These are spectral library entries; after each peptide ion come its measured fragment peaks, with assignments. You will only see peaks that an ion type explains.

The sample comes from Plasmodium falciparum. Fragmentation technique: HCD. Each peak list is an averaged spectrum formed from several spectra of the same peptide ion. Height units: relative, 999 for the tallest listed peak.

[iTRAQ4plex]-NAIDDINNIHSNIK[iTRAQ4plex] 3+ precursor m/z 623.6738
110.072  723 "imm(H)"
145.109  397 "whole tag"
184.073  36 "internal-SN-H2O"
200.141  56 "internal-IN-CO"
201.125  75 "internal-ID-CO"
202.083  54 "internal-SN"
225.100  77 "internal-HS"
228.136  68 "internal-IN"
229.094  87 "internal-NN"
229.120  57 "internal-ID"
251.152  45 "internal-IH"
259.154  163 "b_1"
291.217  999 "y_1"
330.191  180 "b_2"
339.145  44 "internal-HSN"
342.180  37 "internal-INN"
344.147  49 "internal-IDD"
362.717  139 "y_5-H2O^2+"
371.723  234 "y_5^2+"
404.302  305 "y_2"
415.281  60 "a_3"
443.276  168 "b_3"
452.228  73 "internal-NIHS"
501.319  50 "y_3-NH3"
518.346  232 "y_3"
558.304  225 "b_4"
587.370  41 "y_4-H2O"
605.380  588 "y_4"
618.005  60 "prec-NH3^3+"
673.332  621 "b_5"
724.428  81 "y_5-H2O"
742.438  377 "y_5"
786.417  188 "b_6"
855.531  35 "y_6"
900.461  173 "b_7"
997.478  44 "b_8-NH3"
1014.505  181 "b_8"
1127.588  41 "b_9"
Confidence: 99%

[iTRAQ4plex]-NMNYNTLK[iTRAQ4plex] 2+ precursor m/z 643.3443
145.109  300 "whole tag"
291.215  999 "y_1"
404.297  492 "y_2"
504.235  251 "b_3"
505.347  238 "y_3"
619.387  317 "y_4"
634.337  118 "prec-H2O^2+"
634.831  413 "prec-NH3^2+"
639.305  168 "a_4"
667.297  255 "b_4"
781.336  221 "b_5"
782.451  195 "y_5"
896.497  137 "y_6"
Confidence: 99%

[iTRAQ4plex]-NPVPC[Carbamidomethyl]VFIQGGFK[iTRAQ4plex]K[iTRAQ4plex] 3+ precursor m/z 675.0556
145.109  999 "whole tag"
259.152  320 "b_1"
291.215  950 "y_1"
356.206  169 "b_2"
357.160  96 "internal-VPC[Carbamidomethyl]"
427.279  191 "a_3"
455.274  699 "b_3"
468.283  123 "y_6-NH3^2+"
476.795  156 "y_6^2+"
533.340  338 "y_7^2+"
552.330  200 "b_4"
563.413  240 "y_2"
606.872  144 "y_8^2+"
712.361  130 "b_5"
767.505  150 "y_4"
784.947  825 "y_11^2+"
811.425  130 "b_6"
824.525  568 "y_5"
883.003  147 "y_13^2+"
935.562  232 "y_6-NH3"
952.585  216 "y_6"
Confidence: 99%